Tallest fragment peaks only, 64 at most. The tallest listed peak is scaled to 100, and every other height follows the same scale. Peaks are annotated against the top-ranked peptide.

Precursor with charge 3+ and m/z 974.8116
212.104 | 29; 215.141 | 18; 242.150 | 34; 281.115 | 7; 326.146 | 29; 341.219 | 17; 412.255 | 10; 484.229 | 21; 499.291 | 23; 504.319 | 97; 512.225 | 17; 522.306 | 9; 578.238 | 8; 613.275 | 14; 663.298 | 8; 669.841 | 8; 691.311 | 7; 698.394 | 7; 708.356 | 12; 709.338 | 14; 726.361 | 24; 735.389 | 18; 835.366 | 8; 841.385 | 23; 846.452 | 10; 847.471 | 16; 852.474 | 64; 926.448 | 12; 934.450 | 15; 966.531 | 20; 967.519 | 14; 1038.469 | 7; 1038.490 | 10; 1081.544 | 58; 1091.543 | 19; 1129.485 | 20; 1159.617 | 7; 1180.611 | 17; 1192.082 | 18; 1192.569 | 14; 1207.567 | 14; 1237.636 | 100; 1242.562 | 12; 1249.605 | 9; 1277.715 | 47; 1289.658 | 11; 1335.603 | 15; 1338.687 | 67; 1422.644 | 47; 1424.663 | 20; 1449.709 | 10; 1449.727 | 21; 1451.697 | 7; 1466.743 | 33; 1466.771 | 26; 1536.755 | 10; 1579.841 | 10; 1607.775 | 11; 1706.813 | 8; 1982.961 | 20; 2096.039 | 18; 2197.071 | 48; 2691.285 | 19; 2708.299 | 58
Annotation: 1237.64 y11, 504.32 y4, 1338.69 y12, 852.47 y7, 2708.30 y23, 1081.54 y9, 2197.07 y19, 242.15 internal-IQ, 1466.74 y13, 326.15 internal-PNN, 212.10 internal-PN, 726.36 b6, 1982.96 y17, 966.53 y8, 2691.29 y23-NH3, 215.14 b2, 2096.04 y18, 1192.08 y20^2+, 1180.61 y10, 512.23 internal-PNNW, 934.45 y16^2+, 709.34 b6-NH3, 613.28 internal-PNNWT, 708.36 b6-H2O, 1449.71 y13-NH3, 1038.49 b9-NH3, 1579.84 y14, 669.84 y12^2+, 698.39 y5
Putative peptide: LTPNNWTLDQC[Carbamidomethyl]IQTGVDNPGH[Carbamidomethyl]PFIK
Match probability: 0.75
Runners-up: none of these, probability 0.25
Observed mass: 2921.413 Da

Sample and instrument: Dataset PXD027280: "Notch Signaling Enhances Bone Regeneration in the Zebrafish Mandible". Sample from Danio rerio. Conditions of this sample: material: regenerating mandible tissue. Enzyme: trypsin. Measured on Q Exactive HF. Charge deconvolution was applied to those fragments whose charge was readable.